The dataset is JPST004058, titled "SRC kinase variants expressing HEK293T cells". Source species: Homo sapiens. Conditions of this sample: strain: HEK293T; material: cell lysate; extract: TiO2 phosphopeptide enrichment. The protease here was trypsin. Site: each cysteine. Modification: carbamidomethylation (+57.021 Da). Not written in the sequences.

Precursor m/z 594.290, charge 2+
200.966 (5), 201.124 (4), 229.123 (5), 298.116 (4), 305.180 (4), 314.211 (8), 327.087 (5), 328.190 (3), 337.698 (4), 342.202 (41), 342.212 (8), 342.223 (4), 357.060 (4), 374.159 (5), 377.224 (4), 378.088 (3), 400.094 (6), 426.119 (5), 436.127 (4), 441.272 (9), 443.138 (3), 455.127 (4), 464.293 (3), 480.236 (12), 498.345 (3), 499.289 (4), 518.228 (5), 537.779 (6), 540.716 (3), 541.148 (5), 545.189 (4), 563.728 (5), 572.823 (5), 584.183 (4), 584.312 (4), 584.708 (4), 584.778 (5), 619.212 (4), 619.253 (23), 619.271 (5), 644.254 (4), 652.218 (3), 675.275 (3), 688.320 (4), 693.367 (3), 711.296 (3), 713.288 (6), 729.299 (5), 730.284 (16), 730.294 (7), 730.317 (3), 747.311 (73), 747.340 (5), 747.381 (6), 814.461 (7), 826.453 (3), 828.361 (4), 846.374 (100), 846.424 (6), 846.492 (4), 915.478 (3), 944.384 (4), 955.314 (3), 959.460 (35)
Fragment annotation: 201.124: a(2), 305.180: y(3), 314.211: a(3), 342.202: b(3), 374.159: y(6) 2+, 441.272: b(4), 480.236: y(8) 2+, 619.253: y(5), 729.299: y(6)-H2O, 730.284: y(6)-NH3, 747.311: y(6), 828.361: y(7)-H2O, 846.374: y(7), 959.460: y(8)
Candidate: DLLVQY[Phospho]ATGK
Posterior probability: 99%
Lower-ranked matches: none close
Modifications: phosphorylation on Y6
Molecular formula: C50H83N12O19P
Calculated monoisotopic mass: 1186.5635 Da
Explained intensity: 61%
Bonds covered: 5 of 9
Protein: Protein SDA1 homolog (SDAD1, Q9NVU7)
Position in protein: 245-254
Protein's organism: Homo sapiens
Neutral mass: 1186.565 Da
Residues the ladder does not order: D1-L2, Y6-A7, T8-K10